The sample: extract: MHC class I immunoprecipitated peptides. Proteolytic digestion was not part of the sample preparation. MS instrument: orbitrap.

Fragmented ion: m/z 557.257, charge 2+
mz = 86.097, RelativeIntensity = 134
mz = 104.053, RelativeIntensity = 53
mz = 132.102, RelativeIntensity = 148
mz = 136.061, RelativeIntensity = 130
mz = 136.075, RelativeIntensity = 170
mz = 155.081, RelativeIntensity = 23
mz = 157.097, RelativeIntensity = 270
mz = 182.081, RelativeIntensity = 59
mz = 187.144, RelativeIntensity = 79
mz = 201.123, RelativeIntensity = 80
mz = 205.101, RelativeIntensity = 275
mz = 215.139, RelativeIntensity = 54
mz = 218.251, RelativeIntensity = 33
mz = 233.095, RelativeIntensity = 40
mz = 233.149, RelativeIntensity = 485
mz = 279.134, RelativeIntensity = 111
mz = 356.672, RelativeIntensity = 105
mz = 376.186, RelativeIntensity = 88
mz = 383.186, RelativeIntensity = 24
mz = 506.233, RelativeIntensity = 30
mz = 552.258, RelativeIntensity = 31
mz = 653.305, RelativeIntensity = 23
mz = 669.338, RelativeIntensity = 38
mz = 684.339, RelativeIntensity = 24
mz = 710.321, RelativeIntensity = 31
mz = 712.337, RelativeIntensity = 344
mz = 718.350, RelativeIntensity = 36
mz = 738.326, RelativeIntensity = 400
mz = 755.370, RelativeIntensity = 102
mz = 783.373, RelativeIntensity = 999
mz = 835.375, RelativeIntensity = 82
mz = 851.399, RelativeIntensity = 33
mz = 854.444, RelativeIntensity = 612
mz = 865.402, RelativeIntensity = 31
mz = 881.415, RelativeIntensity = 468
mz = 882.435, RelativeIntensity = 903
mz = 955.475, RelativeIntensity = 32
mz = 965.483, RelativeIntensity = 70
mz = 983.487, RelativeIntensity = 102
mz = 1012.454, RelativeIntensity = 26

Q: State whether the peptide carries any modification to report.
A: The answer is no.

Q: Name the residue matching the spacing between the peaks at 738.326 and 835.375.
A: The spacing of 97.049 matches proline (P), whose residue mass is 97.053.

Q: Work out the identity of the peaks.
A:
mz,ion
182.081,y1 +Y
279.134,y2 +P
376.186,y3 +P
718.350,y6 +REG
881.415,y7 +Y
1012.454,y8 +M
233.095,b2 +TM
552.258,b4 +YR
738.326,b6 +EG
835.375,b7 +P
205.101,a2
506.233,internal YREG
104.053,imm M
136.075,imm Y

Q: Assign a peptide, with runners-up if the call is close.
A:
#1 TMYREGPPY - 99%